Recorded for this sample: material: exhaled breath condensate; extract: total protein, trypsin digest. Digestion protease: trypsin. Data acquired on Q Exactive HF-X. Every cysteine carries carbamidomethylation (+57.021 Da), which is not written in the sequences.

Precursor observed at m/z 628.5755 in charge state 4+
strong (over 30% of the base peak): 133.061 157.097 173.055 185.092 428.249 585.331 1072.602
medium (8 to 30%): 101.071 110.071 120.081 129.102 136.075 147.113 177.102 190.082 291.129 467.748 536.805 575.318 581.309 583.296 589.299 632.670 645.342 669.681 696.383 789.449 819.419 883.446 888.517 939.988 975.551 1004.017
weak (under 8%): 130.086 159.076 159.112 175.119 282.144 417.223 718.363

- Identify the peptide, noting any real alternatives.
  #1 GFQHLLHTLNQPNHQLQLTTGN, 99%

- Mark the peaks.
  immonium Q: 101.07
immonium H: 110.07
immonium F: 120.08
y1: 133.06
y2-NH3: 173.06
a2: 177.10
y2: 190.08
y3: 291.13
b7²⁺: 417.22
b8²⁺: 467.75
b10²⁺: 581.31
b5: 583.30
b15³⁺: 589.30
b11²⁺: 645.34
b17³⁺: 669.68
b6: 696.38
internal PNHQLQ: 718.36
b14²⁺: 819.42
b15²⁺: 883.45
b16²⁺: 939.99
b17²⁺: 1004.02

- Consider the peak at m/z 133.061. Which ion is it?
  m/z 133.061 = y1; the last residue (N), charge 1+.

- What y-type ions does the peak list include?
  y1, y2 and y3.